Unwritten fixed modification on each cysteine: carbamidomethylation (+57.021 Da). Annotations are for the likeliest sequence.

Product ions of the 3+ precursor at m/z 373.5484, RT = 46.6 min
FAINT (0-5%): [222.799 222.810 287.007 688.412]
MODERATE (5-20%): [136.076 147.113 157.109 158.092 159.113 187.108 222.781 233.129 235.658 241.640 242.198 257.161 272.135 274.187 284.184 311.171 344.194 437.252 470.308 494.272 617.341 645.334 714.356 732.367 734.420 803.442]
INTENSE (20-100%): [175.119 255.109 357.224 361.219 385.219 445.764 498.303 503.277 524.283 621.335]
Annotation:
136.08	imm Y
157.11	y1-H2O
158.09	y1-NH3
159.11	int SV-CO
175.12	y1
187.11	int SV
257.16	y2-NH3
272.14	int DR
274.19	y2
311.17	y5²⁺
344.19	y3-NH3
357.22	a3
361.22	y3
385.22	b3
437.25	y7-NH3²⁺
445.76	y7²⁺
470.31	a4
494.27	y8-H2O²⁺
498.30	b4
503.28	y8²⁺
524.28	y4
621.34	y5
734.42	y6
Candidate peptides: {"IDRLPYSVR": 0.99}
Monoisotopic mass: 1117.6244 Da
Bonds covered: 8 of 8
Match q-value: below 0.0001
Source protein: Aconitate hydratase (KK1_012930, A0A151THX2)
Taxon: Cajanus cajan
Stretches of unproven order: none

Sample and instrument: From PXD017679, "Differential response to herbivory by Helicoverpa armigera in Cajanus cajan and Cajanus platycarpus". Sample: Cajanus cajan. Experimental condition: material: leaf. Digestion protease: trypsin. Analysis was carried out on Q Exactive HF.